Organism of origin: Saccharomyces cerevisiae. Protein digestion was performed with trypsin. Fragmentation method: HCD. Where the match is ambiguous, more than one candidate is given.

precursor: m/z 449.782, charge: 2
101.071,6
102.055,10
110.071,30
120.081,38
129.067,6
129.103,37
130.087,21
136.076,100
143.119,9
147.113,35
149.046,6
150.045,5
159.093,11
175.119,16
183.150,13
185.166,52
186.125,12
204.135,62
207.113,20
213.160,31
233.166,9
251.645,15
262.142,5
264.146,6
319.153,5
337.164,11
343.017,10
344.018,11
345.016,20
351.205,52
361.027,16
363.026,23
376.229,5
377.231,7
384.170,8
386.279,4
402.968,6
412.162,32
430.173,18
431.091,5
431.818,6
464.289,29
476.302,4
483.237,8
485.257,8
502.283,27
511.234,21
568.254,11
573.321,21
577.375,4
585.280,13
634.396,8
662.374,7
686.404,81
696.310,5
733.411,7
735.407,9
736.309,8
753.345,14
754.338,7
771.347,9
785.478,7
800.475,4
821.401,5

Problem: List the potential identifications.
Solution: LVLAPMVR
Probability: 98%

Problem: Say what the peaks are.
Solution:
175.12 → y1
185.17 → a2
213.16 → b2
251.65 → y4 2+
485.26 → y4-NH3
502.28 → y4
573.32 → y5
686.40 → y6
785.48 → y7
Probably co-isolated: EYHVGQGLLFGK, 3+, precursor 449.91. Ions: y1 147.11, y2 204.14, y3 351.21, b3 430.17, y4 464.29, y5 577.38, y6 634.40, b7 771.35